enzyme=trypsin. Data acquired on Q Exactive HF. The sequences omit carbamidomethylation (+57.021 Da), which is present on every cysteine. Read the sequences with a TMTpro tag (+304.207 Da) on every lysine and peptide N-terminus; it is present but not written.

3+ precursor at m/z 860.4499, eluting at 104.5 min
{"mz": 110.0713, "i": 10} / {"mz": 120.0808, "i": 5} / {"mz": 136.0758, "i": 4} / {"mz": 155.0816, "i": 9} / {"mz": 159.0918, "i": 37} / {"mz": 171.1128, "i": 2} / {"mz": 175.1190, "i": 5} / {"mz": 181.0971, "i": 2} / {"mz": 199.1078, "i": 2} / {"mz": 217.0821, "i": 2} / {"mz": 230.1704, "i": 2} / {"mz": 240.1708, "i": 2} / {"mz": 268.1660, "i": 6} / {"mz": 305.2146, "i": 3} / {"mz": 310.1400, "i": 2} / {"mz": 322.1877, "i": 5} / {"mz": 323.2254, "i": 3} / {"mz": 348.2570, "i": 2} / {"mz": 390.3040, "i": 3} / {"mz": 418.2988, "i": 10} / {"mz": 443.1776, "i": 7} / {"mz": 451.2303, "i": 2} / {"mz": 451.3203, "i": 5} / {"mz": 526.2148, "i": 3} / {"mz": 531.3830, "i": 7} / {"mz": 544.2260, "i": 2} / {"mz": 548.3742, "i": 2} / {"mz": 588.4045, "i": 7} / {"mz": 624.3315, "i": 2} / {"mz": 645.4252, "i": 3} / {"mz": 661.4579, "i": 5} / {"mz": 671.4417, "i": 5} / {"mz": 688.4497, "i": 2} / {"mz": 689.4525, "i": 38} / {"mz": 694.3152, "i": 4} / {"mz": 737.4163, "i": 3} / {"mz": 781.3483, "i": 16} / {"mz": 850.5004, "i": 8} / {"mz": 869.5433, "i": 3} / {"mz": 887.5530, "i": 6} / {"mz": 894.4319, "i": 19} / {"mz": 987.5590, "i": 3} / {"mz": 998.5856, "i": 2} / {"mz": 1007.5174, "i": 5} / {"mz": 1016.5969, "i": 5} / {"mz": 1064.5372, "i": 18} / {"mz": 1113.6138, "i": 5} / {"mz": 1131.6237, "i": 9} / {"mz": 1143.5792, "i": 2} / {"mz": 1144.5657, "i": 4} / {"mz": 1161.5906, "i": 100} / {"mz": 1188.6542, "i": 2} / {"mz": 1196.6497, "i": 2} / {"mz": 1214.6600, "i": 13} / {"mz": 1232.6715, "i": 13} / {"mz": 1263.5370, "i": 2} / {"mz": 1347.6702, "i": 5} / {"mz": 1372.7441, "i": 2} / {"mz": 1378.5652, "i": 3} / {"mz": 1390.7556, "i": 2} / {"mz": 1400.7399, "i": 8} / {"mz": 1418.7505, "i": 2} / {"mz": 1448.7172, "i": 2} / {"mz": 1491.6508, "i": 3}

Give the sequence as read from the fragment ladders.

A precursor at m/z 860.4499 with charge 3+ means a neutral mass of 2578.328 Da.

y fragments, read from the C-terminus, starting with one water and one proton (19.018):
y1 175.1190: +156.1012 = R
y2 322.1877: +147.0687 = F
y3 451.2303: +129.0426 = E
y5 694.3152: +243.0849 = a gap that fits D + Q, or E + N, or G + W (order open)
y6 781.3483: +87.0331 = S
y7 894.4319: +113.0836 = L/I
y8 1007.5174: +113.0855 = L/I
y9 1064.5372: +57.0198 = G
y10 1161.5906: +97.0534 = P
y11 1347.6702: +186.0796 = W
y12 1448.7172: +101.0470 = T
Last y ion to whole peptide (MH+): 1130.62 = a stretch that the mass alone does not identify

Series: b; read from: N-terminus; start: a proton (1.007):
b1 418.2988: +417.2915 = L/I with the terminal +304.21
b2 531.3830: +113.0842 = L/I
b3 588.4045: +57.0215 = G
b4 689.4525: +101.0480 = T
b6 887.5530: +198.1005 = a gap that fits P + T (order open)
b7 1016.5969: +129.0439 = E
b8 1131.6237: +115.0268 = D
b9 1232.6715: +101.0478 = T
b10 1418.7505: +186.0790 = W

Combined: LLGT[198.1005 Da]EDTWPGLLS[243.0849 Da]EFR. These steps give only the mass of each gap. I and L are not distinguished.

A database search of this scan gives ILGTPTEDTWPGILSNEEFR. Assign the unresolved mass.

The gap of 198.1005 is PT, calculated 198.100.
The gap of 243.0849 is NE, calculated 243.086.
The peptide's calculated mass is 2578.324 Da.

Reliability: very strong
Fragment assignments: [(1161.5906, "y10"), (689.4525, "b4"), (159.0918, "imm(W)"), (894.4319, "y7"), (1064.5372, "y9"), (781.3483, "y6"), (1232.6715, "b9"), (1214.6600, "b9-18"), (418.2988, "b1"), (155.0816, "int(PG)"), (1131.6237, "b8"), (1400.7399, "b10-18"), (531.3830, "b2"), (443.1776, "int(PTED)"), (588.4045, "b3"), (268.1660, "int(PGI)"), (887.5530, "b6"), (1347.6702, "y11"), (120.0808, "imm(F)"), (1007.5174, "y8"), (322.1877, "y2"), (1016.5969, "b7"), (1113.6138, "b8-18"), (661.4579, "a4"), (671.4417, "b4-18"), (175.1190, "y1"), (1144.5657, "y10-17"), (694.3152, "y5"), (305.2146, "cleaved tag"), (869.5433, "b6-18"), (390.3040, "a1"), (199.1078, "int(TP)"), (1390.7556, "a10"), (181.0971, "int(TP-18)"), (451.2303, "y3"), (998.5856, "b7-18"), (1143.5792, "y10-18"), (544.2260, "int(PTEDT)"), (171.1128, "int(LG)"), (1418.7505, "b10"), (217.0821, "int(DT)"), (1448.7172, "y12")]